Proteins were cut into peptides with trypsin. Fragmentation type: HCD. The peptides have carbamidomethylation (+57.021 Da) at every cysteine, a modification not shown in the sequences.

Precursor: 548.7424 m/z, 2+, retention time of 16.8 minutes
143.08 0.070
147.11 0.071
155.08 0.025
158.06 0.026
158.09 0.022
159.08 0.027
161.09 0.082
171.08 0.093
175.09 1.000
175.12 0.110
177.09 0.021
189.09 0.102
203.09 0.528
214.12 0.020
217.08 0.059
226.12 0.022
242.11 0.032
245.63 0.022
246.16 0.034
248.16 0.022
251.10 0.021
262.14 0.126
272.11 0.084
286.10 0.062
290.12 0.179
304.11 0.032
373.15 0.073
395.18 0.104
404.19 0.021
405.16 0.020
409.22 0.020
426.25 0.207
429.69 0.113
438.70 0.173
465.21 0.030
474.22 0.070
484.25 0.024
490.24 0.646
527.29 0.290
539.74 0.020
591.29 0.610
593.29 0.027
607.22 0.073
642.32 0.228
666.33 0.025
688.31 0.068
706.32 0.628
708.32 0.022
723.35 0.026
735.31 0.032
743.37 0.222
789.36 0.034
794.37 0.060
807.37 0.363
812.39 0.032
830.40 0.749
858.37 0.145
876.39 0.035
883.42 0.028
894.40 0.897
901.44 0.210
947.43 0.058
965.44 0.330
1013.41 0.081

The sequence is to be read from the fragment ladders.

Charge 2+ and m/z 548.7424 put the neutral mass of the precursor at 1095.470 Da.

Stepping through the y ions from the C-terminus, beginning from water plus a proton (19.018):
y1 175.12: +156.10 = R
y2 246.16: +71.04 = A
y4 490.24: +244.08 = maybe D + E, or M(+15.99) + P; order not shown
y5 591.29: +101.05 = T
y6 706.32: +115.03 = D
y7 807.37: +101.05 = T
y8 894.40: +87.03 = S
y9 965.44: +71.04 = A
Last y ion to whole peptide (MH+): 131.04 = M

Beginning at a proton (1.007), read the b ions from the N-terminus:
b2 203.09: +202.08 = maybe A + M, or T + T; order not shown
b3 290.12: +87.03 = S

So far the sequence reads MASTDT<244.08>AR, with masses in place of the unread parts.

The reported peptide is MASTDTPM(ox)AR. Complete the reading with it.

244.08 Da is PM(ox), whose residues add up to 244.088.
Whole peptide: calculated 1095.469 Da, measured 1095.470.

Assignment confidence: 0.99
Matched peaks:
175.12,y1
246.16,y2
490.24,y4
591.29,y5
706.32,y6
807.37,y7
404.19,y7²⁺
894.40,y8
965.44,y9
203.09,b2
290.12,b3
158.09,y1-NH3
426.25,y4-CH4SO
527.29,y5-CH4SO
642.32,y6-CH4SO
688.31,y6-H2O
743.37,y7-CH4SO
789.36,y7-H2O
395.18,y7-H2O²⁺
830.40,y8-CH4SO
876.39,y8-H2O
438.70,y8-H2O²⁺
901.44,y9-CH4SO
947.43,y9-H2O
474.22,y9-H2O²⁺
272.11,b3-H2O
373.15,b4-H2O
858.37,b9-CH4SO
175.09,a2
539.74,prec-H2O²⁺
159.08,int. AS
161.09,int. ST-CO
171.08,int. ST-H2O
189.09,int. ST
217.08,int. TD
286.10,int. STD-H2O
304.11,int. STD
405.16,int. STDT